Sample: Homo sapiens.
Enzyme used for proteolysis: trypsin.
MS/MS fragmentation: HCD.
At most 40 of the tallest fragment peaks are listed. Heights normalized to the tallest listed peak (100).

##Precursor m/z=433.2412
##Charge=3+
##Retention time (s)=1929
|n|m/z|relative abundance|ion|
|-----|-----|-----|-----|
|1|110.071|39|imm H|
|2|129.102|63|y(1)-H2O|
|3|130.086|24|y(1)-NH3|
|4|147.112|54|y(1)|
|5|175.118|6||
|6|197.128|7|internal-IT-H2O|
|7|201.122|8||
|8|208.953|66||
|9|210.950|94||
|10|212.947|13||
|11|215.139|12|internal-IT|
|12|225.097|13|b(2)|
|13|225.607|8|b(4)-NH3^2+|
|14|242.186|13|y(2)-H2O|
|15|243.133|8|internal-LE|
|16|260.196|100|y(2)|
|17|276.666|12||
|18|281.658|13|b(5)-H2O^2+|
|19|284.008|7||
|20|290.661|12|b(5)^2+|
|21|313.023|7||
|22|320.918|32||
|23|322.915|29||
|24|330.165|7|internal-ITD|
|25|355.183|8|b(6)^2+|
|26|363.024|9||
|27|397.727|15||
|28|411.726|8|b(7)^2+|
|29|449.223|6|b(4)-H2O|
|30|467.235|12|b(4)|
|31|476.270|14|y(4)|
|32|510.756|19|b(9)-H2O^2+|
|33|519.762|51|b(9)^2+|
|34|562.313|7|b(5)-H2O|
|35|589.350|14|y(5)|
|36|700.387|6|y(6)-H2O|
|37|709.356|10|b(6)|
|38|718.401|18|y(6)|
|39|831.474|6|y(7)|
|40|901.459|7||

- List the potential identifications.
  HSNKLEITDIK (99%)

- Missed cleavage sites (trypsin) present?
  Missed cleavage count: 1; located after K4.

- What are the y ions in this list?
  y1, y2, y4, y5, y6 and y7.

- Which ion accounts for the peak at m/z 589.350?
  m/z: 589.350 | Ion: y(5) | Description: the last 5 residues (ITDIK), charge 1+

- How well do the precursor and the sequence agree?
  The deviation from the calculated m/z of 433.2419 is -1.5 ppm.